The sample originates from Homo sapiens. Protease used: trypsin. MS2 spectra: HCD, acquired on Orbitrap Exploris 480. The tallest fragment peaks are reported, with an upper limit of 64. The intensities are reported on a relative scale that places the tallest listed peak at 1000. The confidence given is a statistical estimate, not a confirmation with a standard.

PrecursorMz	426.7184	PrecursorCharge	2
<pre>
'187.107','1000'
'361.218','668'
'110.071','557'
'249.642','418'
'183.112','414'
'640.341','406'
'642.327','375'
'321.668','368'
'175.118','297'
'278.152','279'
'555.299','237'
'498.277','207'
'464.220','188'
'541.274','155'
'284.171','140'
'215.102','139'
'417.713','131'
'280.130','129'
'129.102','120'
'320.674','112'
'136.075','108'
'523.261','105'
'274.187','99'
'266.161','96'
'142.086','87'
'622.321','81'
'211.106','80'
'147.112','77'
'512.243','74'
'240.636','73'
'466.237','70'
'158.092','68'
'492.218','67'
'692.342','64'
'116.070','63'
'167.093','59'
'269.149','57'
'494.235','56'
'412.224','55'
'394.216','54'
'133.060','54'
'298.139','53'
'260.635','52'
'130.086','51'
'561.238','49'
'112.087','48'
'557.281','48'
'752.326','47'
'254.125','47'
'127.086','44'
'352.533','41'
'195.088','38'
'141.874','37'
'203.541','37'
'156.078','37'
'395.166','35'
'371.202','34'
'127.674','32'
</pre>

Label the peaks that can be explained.
175.118 (y(1)) | 274.187 (y(2)) | 361.218 (y(3)) | 498.277 (y(4)) | 249.642 (y(4)^2) | 555.299 (y(5)) | 278.152 (y(5)^2) | 642.327 (y(6)) | 321.668 (y(6)^2) | 371.202 (y(7)^2) | 211.106 (b(2)) | 298.139 (b(3)) | 492.218 (b(5)) | 158.092 (y(1)-17) | 240.636 (y(4)-18^2) | 269.149 (y(5)-18^2) | 280.130 (b(3)-18) | 561.238 (b(6)-18) | 183.112 (a(2)) | 464.220 (a(5)) | 417.713 (precursor-18^2) | 167.093 (internal GH-28) | 187.107 (internal VS) | 195.088 (internal GH) | 110.071 (H immonium) | 112.087 (R-17 immonium)

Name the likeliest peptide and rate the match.
[Glu->pyro-Glu]-EVSGHSVR
Match confidence: high, 90%

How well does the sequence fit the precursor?
Using the theoretical m/z of 426.7198, one obtains an error of -3.2 ppm.

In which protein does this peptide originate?
SAFB-like transcription modulator (SLTM, Q9NWH9), residues 907 to 914.